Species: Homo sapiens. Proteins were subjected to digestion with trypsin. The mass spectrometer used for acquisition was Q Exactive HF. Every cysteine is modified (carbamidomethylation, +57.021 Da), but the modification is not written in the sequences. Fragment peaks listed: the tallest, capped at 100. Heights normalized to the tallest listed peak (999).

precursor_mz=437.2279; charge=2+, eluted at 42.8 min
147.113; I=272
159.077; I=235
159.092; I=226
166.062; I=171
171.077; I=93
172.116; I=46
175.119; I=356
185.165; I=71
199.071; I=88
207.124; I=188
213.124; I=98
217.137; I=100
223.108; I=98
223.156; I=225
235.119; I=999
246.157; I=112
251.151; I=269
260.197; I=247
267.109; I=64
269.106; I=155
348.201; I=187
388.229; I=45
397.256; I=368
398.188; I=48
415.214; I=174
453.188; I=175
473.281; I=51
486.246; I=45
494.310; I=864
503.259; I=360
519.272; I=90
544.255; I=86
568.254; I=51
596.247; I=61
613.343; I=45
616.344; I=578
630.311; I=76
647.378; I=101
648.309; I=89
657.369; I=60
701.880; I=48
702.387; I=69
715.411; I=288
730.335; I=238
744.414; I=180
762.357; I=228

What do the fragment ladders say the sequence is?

For the precursor at m/z 437.2279 in charge state 2+, the neutral mass is 872.441 Da.

y series, C-terminal residue first, counted from water plus a proton (19.018):
y1 147.113: +128.095 = K
y2 260.197: +113.084 = L/I
y3 397.256: +137.059 = H
y4 494.310: +97.054 = P
y5 657.369: +163.059 = Y
y6 744.414: +87.045 = S
From the last y ion to the intact peptide (MH+): 129.03 = E

The peptide assignment is ESYPHIK, for which the calculated mass is 872.439 Da. Note that the steps do not separate L from I.

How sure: very high, 99%
What each peak is: 494.310 y4+, 397.256 y3+, 147.113 y1+, 260.197 y2+, 348.201 internal PHI, 744.414 y6+, 199.071 b2-H2O+, 596.247 b5-H2O+, 657.369 y5+